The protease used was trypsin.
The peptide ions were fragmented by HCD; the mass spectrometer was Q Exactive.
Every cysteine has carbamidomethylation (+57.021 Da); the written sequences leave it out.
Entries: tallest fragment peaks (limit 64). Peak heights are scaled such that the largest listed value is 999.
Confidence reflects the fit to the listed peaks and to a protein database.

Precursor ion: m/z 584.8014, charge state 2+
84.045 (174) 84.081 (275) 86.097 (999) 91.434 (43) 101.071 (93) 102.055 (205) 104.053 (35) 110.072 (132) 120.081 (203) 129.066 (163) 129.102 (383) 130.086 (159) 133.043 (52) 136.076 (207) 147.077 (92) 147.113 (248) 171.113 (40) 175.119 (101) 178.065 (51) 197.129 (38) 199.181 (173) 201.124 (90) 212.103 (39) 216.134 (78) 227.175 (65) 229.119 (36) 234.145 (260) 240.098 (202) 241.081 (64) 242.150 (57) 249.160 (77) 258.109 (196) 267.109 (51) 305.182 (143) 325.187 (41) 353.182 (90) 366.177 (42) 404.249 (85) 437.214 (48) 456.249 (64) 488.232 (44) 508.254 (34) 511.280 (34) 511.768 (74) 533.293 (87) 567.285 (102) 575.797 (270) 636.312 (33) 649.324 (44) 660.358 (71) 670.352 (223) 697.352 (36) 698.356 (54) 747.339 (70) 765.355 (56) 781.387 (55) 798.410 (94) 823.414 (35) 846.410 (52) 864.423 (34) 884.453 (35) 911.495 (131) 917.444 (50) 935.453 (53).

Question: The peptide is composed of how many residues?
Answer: The peptide has 10 residues.

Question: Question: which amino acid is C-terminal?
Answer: Lysine (K).

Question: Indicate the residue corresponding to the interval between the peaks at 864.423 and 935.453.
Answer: gap=71.030; residue=alanine (A); residue mass=71.037

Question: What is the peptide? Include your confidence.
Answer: EQLQHEVASK
Est. probability: 99%

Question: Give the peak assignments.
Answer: imm. L/I (86.097), y1-18 (129.102), imm. K-17 (84.081), prec-18^2+ (575.797), y2 (234.145), y1 (147.113), y6 (670.352), a1 (102.055), b2-18 (240.098), b2 (258.109), imm. E-18 (84.045), y1-17 (130.086), y3 (305.182), imm. H (110.072), y8 (911.495), y7 (798.410), imm. Q (101.071), EV-28 internal (201.124), b3-18 (353.182), y5 (533.293), y4 (404.249), y2-18 (216.134), y9-17^2+ (511.768), b6-18 (747.339), b2-17 (241.081), y8^2+ (456.249), QL internal (242.150), b6 (765.355), y7-17 (781.387), b8 (935.453), b7-18 (846.410), HE internal (267.109), b8-18 (917.444), HEVA internal (437.214), HEV internal (366.177), VA internal (171.113), EV internal (229.119), LQHE internal (508.254), y9-18^2+ (511.280), b7 (864.423), b5 (636.312)

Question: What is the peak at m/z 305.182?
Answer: The ion observed at m/z 305.182 is y3. It represents the last 3 residues (ASK), charge 1+.

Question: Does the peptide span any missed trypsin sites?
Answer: There are none.

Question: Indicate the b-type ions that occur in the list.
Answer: b2, b5, b6, b7 and b8.